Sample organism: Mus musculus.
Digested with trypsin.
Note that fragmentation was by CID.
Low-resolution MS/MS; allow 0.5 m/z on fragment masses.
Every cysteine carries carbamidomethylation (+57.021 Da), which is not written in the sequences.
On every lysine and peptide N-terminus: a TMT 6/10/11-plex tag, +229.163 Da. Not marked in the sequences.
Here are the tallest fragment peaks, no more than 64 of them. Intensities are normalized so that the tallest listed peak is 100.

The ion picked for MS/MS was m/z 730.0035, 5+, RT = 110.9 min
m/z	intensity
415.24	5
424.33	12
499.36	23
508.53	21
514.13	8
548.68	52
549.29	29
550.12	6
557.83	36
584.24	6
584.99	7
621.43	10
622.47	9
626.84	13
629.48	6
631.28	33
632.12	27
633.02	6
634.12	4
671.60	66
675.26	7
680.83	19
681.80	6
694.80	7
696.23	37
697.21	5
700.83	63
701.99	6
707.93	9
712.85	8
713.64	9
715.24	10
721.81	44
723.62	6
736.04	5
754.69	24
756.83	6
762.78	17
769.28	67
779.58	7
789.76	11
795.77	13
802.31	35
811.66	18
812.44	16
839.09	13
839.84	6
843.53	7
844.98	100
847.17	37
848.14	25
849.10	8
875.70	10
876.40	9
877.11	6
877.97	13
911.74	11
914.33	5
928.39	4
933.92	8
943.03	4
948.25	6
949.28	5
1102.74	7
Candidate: IVSGEAQTVQVTPENLQDFVGKPVFTVER (99%)
PTMs: only the fixed ones; Theoretical neutral mass: 3644.9820 Da; Observed mass: 3644.981 Da
Peak labels: {"631.28": "y9²⁺", "680.83": "y10²⁺", "754.69": "y11²⁺", "1102.74": "y17²⁺", "769.28": "y18³⁺", "802.31": "y19³⁺", "844.98": "y20³⁺", "877.97": "y21³⁺", "911.74": "y22³⁺", "715.24": "b5", "671.60": "b11²⁺", "424.33": "b2-H2O or y7²⁺"}